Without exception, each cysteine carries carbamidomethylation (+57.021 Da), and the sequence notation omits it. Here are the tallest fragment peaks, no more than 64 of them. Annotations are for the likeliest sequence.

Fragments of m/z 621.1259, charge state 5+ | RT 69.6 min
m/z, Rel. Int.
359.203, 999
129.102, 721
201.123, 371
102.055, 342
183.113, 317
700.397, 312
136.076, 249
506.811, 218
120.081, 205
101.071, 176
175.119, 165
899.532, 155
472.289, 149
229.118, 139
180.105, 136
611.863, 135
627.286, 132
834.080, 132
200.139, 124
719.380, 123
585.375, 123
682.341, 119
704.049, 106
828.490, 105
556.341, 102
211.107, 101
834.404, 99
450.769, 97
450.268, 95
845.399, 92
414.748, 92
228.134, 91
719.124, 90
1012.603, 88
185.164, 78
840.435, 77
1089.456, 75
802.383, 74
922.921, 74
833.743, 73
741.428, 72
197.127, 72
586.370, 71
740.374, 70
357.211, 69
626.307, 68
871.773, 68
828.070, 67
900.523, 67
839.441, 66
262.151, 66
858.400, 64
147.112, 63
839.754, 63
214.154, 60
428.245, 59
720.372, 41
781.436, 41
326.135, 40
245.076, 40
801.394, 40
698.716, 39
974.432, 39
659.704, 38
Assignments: y1 (175.119), y2 (262.151), y3 (359.203), y3++ (180.105), y4 (472.289), y5 (585.375), y6 (700.397), y7 (828.490), y7++ (414.748), y8 (899.532), y8++ (450.268), y9 (1012.603), y9++ (506.811), y10++ (556.341), y13++ (741.428), y18+++ (704.049), b2 (229.118), b20+++ (801.394), b21+++ (839.754), y4-NH3++ (228.134), y11-NH3++ (611.863), b2-H2O (211.107), b3-H2O (326.135), b6-H2O (682.341), b7-H2O (845.399), b8-H2O (974.432), b9-H2O (1089.456), b14-H2O++ (858.400), b15-H2O++ (922.921), a1 (102.055), a2 (201.123), internal AK (200.139), internal ED (245.076), internal DLK (357.211), imm(Q) (101.071), imm(Y) (136.076), y8++ iso1 (450.769)
Proposed sequence: EVDLKDYEDQQKQ[Deamidated]LEQVIAKDLLPSR [unlikely]; or EVDLKDYEDQQ[Deamidated]KQLEQVIAKDLLPSR [unlikely]; or EVDLKDYEDQ[Deamidated]QKQLEQVIAKDLLPSR [unlikely]; or EVDLKDYEDQQKQLEQ[Deamidated]VIAKDLLPSR [unlikely]
Source protein: Fibrinogen alpha chain (FGA, P02671); Protein positions: 191-216; Species: Homo sapiens

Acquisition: The specimen is from Homo sapiens. Conditions of this sample: material: ejaculated spermatozoa. Peptides were produced with trypsin as the protease. Fragmentation | HCD.